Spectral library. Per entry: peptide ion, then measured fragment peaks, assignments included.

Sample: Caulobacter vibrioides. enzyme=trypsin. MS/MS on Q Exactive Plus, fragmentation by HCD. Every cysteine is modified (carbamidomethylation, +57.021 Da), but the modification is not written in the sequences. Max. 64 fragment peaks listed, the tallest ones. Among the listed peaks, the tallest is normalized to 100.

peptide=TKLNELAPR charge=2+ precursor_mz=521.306
72.082 3
73.048 2
74.061 4 a1+
84.045 11 E-H2O immonium
84.081 16 K-NH3 immonium
86.097 11 L/I immonium
91.058 4
110.072 1
120.081 1
129.102 100
136.076 5
149.045 2
155.118 1
167.055 10
168.055 2
169.052 4
175.119 5 y1+
185.128 3 LA internal
186.123 3
195.113 2
197.164 2
212.139 9 b2-H2O+
213.123 2 b2-NH3+
223.063 2
228.135 1 LN internal
230.150 22 b2+
239.094 2
241.093 1
241.155 1
244.093 1 NE internal
252.170 2
255.145 9 y2-NH3+
270.180 6
272.171 8 y2+
299.061 14
301.059 18
308.197 1
325.223 7 b3-H2O+
326.181 2 y3-NH3+
343.204 4 y3+
343.234 6 b3+
344.976 2
346.974 5
357.177 3 LNE internal
359.028 1
361.025 4
417.033 5
428.214 2 NELA internal
456.293 14 y4+
462.271 2 y8-NH3++
470.782 10 y8++
476.268 3
512.300 2 parent-H2O++
512.795 3 parent-NH3++
548.246 1
585.335 8 y5+
682.351 2 y6-NH3+
699.378 33 y6+
795.436 2 y7-NH3+
812.461 56 y7+
Conf.: almost certain

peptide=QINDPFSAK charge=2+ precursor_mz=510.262
72.082 33
83.061 4
84.045 23 Q-NH3 immonium
84.081 25 K-NH3 immonium
86.092 4
86.097 100 L/I immonium
87.056 23 N immonium
101.071 18 a1+
102.056 10
110.072 53
120.081 43 F immonium
129.066 24
129.102 37 y1-H2O+
130.086 14 y1-NH3+
133.061 5
136.076 9
141.066 4 SA-H2O internal
143.118 9
147.113 33 y1+
159.077 3 SA internal
167.081 4
169.133 16
175.119 11
184.072 3
185.091 5
187.144 26
191.117 5
195.076 9
196.144 39
197.128 79
214.155 46 a2+
215.138 15
217.133 9 PF-CO internal
218.150 17 y2+
219.113 11
224.139 12 b2-H2O+
225.123 15 b2-NH3+
230.077 14 ND internal
242.150 5 b2+
245.127 10 PF internal
278.114 9
305.182 39 y3+
306.159 4
314.149 3 PFS-H2O internal
326.171 4
332.160 9 PFS internal
338.180 10 b3-H2O+
339.166 10 b3-NH3+
339.237 3
385.186 3
408.188 4
452.250 9 y4+
453.207 38 b4-H2O+
454.197 11 b4-NH3+
501.256 24 parent-H2O++
531.293 4 y5-H2O+
549.303 92 y5+
664.331 15 y6+
697.327 4 b6-H2O+
701.393 11
714.365 4
761.352 4 y7-NH3+
778.371 25 y7+
891.451 4 y8+
Conf.: almost certain

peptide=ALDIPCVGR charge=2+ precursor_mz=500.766
70.066 16 P immonium
72.082 17 V immonium
86.097 90 L/I immonium
89.060 3
110.072 5
120.081 6
129.102 16
136.075 4
157.133 64 a2+
175.119 4 y1+
185.128 48 b2+
201.124 16 LD-CO internal
229.117 4 LD internal
258.091 4 PC internal
294.649 11 y5++
300.155 71 b3+
588.292 100 y5+
701.376 18 y6+
816.402 34 y7+
Conf.: almost certain

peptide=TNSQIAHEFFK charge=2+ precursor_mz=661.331
97.298 6
101.071 7 Q immonium
110.072 10 H immonium
120.081 35 F immonium
129.066 24
129.102 46 y1-H2O+
130.087 27 y1-NH3+
147.113 47 y1+
171.076 10
175.119 6
181.061 11
198.088 6 b2-H2O+
199.071 9 b2-NH3+
209.102 5 AH internal
216.098 100 b2+
229.040 7
267.108 8 HE internal
285.120 9 b3-H2O+
294.181 25 y2+
303.128 15 b3+
320.157 8
338.145 9 AHE internal
413.178 8 b4-H2O+
414.164 10 b4-NH3+
431.188 17 b4+
441.248 20 y3+
485.213 6 AHEF internal
553.778 10 y9++
570.292 9 y4+
598.295 17
666.322 7
667.317 6
707.349 26 y5+
778.388 70 y6+
813.379 7
891.471 32 y7+
1106.556 28 y9+
Conf.: almost certain